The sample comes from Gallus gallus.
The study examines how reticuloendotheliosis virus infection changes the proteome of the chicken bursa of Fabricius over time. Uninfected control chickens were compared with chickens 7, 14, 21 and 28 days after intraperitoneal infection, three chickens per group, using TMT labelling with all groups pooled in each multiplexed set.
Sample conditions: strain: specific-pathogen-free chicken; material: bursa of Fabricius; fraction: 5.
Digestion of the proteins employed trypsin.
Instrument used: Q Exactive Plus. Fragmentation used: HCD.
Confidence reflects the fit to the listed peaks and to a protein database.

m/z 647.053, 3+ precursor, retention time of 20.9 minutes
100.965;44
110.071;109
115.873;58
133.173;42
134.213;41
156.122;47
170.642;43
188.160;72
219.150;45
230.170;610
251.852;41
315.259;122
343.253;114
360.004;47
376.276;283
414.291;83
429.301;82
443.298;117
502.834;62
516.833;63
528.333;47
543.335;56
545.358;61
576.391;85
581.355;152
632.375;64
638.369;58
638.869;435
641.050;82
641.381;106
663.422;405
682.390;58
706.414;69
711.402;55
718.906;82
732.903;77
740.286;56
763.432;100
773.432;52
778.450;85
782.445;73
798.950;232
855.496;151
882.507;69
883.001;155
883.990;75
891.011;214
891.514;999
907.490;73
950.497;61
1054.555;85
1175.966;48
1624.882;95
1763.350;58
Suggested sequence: (+229.16)-LANK(+229.16)FEDSTVK(+229.16)
ID confidence: firm
Intensity explained: 54% | Bond coverage: 10 of 10 | Source protein: Protein disulfide-isomerase A3 (PDIA3, Q8JG64) | Location: 209-219
Fragment assignments:
376.276  y1+
576.391  y3+
663.422  y4+
778.450  y5+
907.490  y6+
1054.555  y7+
706.414  y8++
763.432  y9++
798.950  y10++
343.253  b1+
414.291  b2+
528.333  b3+
443.298  b4++
516.833  b5++
581.355  b6++
638.869  b7++
682.390  b8++
732.903  b9++
782.445  b10++
773.432  b10-H2O++
315.259  a1+
641.050  prec-H2O+++
641.381  prec-NH3+++
230.170  tag ion